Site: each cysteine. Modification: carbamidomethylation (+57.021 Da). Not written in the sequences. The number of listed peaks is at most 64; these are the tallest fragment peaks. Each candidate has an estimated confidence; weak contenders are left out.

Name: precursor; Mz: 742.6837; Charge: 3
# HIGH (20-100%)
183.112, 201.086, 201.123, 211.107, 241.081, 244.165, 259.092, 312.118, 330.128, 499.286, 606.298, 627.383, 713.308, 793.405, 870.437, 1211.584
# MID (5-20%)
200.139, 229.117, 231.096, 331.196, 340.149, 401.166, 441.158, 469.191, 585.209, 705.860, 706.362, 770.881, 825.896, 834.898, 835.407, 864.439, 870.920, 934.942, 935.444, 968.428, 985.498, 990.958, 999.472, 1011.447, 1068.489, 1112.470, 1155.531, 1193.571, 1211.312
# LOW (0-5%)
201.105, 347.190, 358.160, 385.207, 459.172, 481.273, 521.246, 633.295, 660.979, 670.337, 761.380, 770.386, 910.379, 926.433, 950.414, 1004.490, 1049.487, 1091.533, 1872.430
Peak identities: y2+ (244.165), y3+ (331.196), y5+ (499.286), y6+ (627.383), y9+ (985.498), y11+ (1211.584), y11++ (606.298), y12++ (670.337), y13++ (705.860), y14++ (770.386), y15++ (834.898), y16++ (870.437), y17++ (934.942), y18++ (999.472), b2+ (229.117), b3+ (358.160), y4-NH3+ (385.207), y5-H2O+ (481.273), y11-H2O+ (1193.571), y14-H2O++ (761.380), y15-H2O++ (825.896), y17-NH3++ (926.433), y18-NH3++ (990.958), b2-H2O+ (211.107), b3-H2O+ (340.149), b4-H2O+ (469.191), a2+ (201.123), internal-AK (200.139), internal-EA (201.086), internal-EE-CO (231.096), internal-EE-H2O (241.081), internal-EE (259.092), internal-EEA-H2O (312.118), internal-EEA (330.128), internal-AEEA (401.166), internal-EEAE (459.172), internal-PEDQD (585.209), internal-PEDQDK (713.308), y13++ 13C (706.362), y15++ 13C (835.407)
Peptide matches:
#1 EVEEAEEAKPEDQDKPASPK [confident]
Modified residues: none | Chemical formula: C93H148N24O39 | Precursor error: -1.9 ppm | Protein match: NCAM (MEDL_9538, A0A8S3QG96) | Residues: 545-564 | Taxon: Mytilus edulis | Order not shown by the fragments: E1-V2, P10-E11, D12-D14, P16-A17, P19-K20

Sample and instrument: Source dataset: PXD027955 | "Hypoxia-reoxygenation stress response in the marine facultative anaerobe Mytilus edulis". Species sampled: Mytilus edulis. The sample: material: digestive gland mitochondria; extract: phosphoprotein enrichment; treatment: hypoxia-reoxygenation (10 min anoxia, 15 min reoxygenation). Proteolysis was carried out with trypsin. MS/MS acquired on Q Exactive.